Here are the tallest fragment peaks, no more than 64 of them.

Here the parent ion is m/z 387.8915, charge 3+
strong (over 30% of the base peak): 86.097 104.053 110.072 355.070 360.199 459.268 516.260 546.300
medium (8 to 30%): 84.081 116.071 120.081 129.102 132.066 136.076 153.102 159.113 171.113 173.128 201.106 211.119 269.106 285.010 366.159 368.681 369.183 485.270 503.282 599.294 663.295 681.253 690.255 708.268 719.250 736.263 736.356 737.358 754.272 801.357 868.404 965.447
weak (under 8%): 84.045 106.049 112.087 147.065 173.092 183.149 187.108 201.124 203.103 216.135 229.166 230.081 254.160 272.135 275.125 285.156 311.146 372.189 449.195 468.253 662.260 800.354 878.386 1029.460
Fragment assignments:
* 360.199 = y4
* 459.268 = y5
* 546.300 = y6
* 216.135 = b2
* 503.282 = b5
* 272.135 = y3-NH3
* 285.156 = b3-H2O
* 485.270 = b5-H2O
* 84.081 = K-NH3 immonium
* 86.097 = L/I immonium
* 112.087 = R-NH3 immonium
Best hit: SKSISISVARGG
Confidence: 0.90
Modified residues: none | Elemental formula: C48H88N16O17 | Mass error: +1.1 ppm | Explained intensity: 31% | Cleavages seen: 5 of 11 | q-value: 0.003 | Residues whose order the peaks leave open: S1-K2, S3-S5, A9-G12

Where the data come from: Species sampled: Homo sapiens. The study tests whether LC-MS/MS peptidomics of tooth enamel can estimate the sex of human remains by detecting X- and Y-chromosome amelogenin peptides. Teeth from 23 individuals of different archaeological age, preservation state and tooth generation (deciduous and permanent) were acid-etched and analysed. Two teeth were etched three times in succession; the others were etched once. Recorded for this sample: material: tooth enamel (archaeological remains). Was there a digestion step? No, the peptides were measured without protease treatment. The measurements were made on Q Exactive.